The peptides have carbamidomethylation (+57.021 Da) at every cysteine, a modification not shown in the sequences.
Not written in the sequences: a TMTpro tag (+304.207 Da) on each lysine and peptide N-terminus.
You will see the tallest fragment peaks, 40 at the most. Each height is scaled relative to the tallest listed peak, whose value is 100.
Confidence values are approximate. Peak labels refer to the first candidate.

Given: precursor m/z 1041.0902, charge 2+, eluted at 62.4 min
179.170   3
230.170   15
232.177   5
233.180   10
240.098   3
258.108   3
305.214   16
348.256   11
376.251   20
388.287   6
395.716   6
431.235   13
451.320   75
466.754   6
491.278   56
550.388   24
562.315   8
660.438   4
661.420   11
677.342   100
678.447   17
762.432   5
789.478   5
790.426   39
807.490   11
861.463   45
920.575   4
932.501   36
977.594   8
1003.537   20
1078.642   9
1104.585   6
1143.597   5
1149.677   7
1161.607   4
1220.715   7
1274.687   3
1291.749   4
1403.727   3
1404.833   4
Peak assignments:
* 451.320 = y1
* 550.388 = y2
* 678.447 = y3
* 807.490 = y4
* 920.575 = y5
* 977.594 = y6
* 1078.642 = y7
* 1149.677 = y8
* 1220.715 = y9
* 1291.749 = y10
* 1404.833 = y11
* 376.251 = b1
* 491.278 = b2
* 562.315 = b3
* 677.342 = b4
* 790.426 = b5
* 861.463 = b6
* 932.501 = b7
* 1003.537 = b8
* 1104.585 = b9
* 1161.607 = b10
* 1274.687 = b11
* 1403.727 = b12
* 660.438 = y3-H2O
* 661.420 = y3-NH3
* 789.478 = y4-H2O
* 1143.597 = b10-H2O
* 348.256 = a1
* 762.432 = a5
* 240.098 = internal EQ-H2O
* 258.108 = internal EQ
* 305.214 = cleaved tag
First choice: ADADLAAATGLEQVK
Certainty: very strong, 99%
Mods: only the fixed ones
Molecular formula: C78[13C]14H155N19[15N]4O30
Error: -0.1 ppm
Explained intensity: 90%
Bond coverage: 14 of 14
Neutral mass: 2080.166 Da

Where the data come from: The sample comes from Rattus norvegicus. Conditions of this sample: material: whole brain. Protein cleavage by trypsin. Mass spectrometer: Orbitrap Fusion. Fragmentation method: HCD.